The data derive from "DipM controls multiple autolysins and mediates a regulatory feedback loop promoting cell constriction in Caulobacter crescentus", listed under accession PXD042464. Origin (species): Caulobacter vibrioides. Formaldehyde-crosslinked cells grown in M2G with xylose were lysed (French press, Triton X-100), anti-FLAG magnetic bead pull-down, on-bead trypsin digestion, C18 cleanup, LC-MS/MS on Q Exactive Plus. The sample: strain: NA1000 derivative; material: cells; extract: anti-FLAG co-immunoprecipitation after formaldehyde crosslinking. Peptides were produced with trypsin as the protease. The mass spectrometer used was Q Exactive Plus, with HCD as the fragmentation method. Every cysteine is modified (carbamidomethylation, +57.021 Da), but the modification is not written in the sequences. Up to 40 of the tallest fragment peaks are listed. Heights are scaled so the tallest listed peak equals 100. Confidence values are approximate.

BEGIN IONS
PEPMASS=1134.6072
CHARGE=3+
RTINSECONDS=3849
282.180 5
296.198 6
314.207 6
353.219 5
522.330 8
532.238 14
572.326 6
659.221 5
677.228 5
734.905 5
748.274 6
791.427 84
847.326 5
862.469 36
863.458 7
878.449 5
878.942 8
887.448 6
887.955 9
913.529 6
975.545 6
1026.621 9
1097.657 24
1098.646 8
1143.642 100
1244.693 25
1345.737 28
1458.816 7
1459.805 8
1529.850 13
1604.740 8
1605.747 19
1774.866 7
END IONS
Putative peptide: LSILSGDKVLASGSSADGDVALTTPALAPGDYVLK
Confidence in the match: fairly confident
Modified residues: none
Chemical formula: C150H249N37O52
Calculated monoisotopic mass: 3400.7977 Da
Precursor error: +0.6 ppm
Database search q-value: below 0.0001
Species: Caulobacter vibrioides
What each peak is: int. PAL 282.180, b3-H2O 296.198, b3 314.207, int. PALA 353.219, y4 522.330, int. PGDYV 532.238, y11++ 572.326, b16-H2O++ 734.905, y7 791.427, y8 862.469, b19-H2O++ 878.449, b19-NH3++ 878.942, b19++ 887.448, b19++ iso1 887.955, b9 913.529, y9 975.545, b10 1026.621, b11 1097.657, y11 1143.642, y12 1244.693, y13 1345.737, y14 1458.816, y15 1529.850